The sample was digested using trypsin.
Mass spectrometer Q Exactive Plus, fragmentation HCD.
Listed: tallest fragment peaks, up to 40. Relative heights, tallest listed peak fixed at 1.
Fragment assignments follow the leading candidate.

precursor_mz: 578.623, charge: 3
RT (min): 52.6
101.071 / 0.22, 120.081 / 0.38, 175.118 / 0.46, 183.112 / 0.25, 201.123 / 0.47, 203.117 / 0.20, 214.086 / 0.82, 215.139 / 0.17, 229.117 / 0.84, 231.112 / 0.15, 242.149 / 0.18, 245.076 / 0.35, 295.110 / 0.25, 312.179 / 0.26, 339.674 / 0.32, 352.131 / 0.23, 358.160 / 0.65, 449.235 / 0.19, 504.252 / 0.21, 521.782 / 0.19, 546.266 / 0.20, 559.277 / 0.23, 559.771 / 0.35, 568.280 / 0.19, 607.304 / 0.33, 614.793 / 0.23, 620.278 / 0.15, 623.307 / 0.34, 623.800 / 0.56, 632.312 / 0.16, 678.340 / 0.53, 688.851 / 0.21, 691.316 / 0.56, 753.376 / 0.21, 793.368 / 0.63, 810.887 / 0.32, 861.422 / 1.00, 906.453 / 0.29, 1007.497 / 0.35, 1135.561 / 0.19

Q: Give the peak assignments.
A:
imm(Q) 101.071
y1+ 175.118
a2+ 201.123
int(TL) 215.139
b2+ 229.117
int(LQ) 242.149
int(DE) 245.076
y2+ 312.179
y6++ 339.674
b3+ 358.160
y3+ 449.235
y9++ 504.252
y10-H2O++ 559.277
y10-NH3++ 559.771
y10++ 568.280
y5+ 607.304
y11-H2O++ 623.307
y11-NH3++ 623.800
y11++ 632.312
y6+ 678.340
y12++ 688.851
y13++ 753.376
y7+ 793.368
y14++ 810.887
y8+ 906.453
y9+ 1007.497
y10+ 1135.561

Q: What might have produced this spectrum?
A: LDELQQTLDAGTHHR
Match confidence: 0.99

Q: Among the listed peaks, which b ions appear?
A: b2 and b3.

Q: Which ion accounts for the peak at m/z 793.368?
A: The identity of the m/z 793.368 peak is y7+: the last 7 residues (DAGTHHR), charge 1+.